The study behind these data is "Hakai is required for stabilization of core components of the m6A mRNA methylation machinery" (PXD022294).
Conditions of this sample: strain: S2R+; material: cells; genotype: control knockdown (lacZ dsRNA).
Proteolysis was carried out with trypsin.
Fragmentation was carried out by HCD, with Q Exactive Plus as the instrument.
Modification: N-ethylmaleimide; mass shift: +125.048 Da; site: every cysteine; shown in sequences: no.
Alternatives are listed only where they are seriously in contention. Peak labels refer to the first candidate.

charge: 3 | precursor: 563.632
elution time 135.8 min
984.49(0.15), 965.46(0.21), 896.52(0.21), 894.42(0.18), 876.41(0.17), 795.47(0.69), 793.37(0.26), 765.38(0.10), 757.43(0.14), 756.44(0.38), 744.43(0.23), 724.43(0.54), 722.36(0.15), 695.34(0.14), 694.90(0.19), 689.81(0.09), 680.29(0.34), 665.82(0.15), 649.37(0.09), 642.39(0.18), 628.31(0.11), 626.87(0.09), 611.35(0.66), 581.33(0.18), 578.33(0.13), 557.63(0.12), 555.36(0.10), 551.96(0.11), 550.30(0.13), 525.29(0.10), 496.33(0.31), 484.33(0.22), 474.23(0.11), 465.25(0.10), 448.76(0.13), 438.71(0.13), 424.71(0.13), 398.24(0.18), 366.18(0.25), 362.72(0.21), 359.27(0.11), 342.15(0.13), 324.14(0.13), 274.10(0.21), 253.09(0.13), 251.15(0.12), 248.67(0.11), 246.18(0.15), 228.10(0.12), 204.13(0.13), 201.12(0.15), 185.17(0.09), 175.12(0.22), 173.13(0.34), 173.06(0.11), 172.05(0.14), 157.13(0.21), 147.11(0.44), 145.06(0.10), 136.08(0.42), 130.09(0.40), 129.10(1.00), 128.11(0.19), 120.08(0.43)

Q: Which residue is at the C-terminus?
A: Lysine (K)

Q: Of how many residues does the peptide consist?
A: Number of residues: 15.

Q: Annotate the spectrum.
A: 147.11 [y(1) +K] | 246.18 [y(2) +V] | 359.27 [y(3) +L] | 496.33 [y(4) +H] | 248.67 [y(4)²⁺] | 611.35 [y(5) +D] | 724.43 [y(6) +I] | 362.72 [y(6)²⁺] | 795.47 [y(7) +A] | 398.24 [y(7)²⁺] | 896.52 [y(8) +T] | 448.76 [y(8)²⁺] | 626.87 [y(11)²⁺ +KDL] | 525.29 [y(14)³⁺ +GTY] | 173.06 [b(2) +DG] | 274.10 [b(3) +T] | 680.29 [b(6) +YKD] | 793.37 [b(7) +L] | 894.42 [b(8) +T] | 965.46 [b(9) +A] | 665.82 [b(12)²⁺ +IDH] | 722.36 [b(13)²⁺ +L] | 129.10 [y(1)-H2O] | 130.09 [y(1)-NH3] | 876.41 [b(8)-H2O] | 438.71 [b(8)-H2O²⁺] | 474.23 [b(9)-H2O²⁺] | 145.06 [a(2)] | 765.38 [a(7)] | 557.63 [precursor-H2O³⁺] | 251.15 [int. HL] | 253.09 [int. DH] | 366.18 [int. IDH] | 465.25 [int. DHLV] | 136.08 [immonium Y]

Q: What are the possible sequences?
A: DGTYKDLTAIDHLVK [near certain]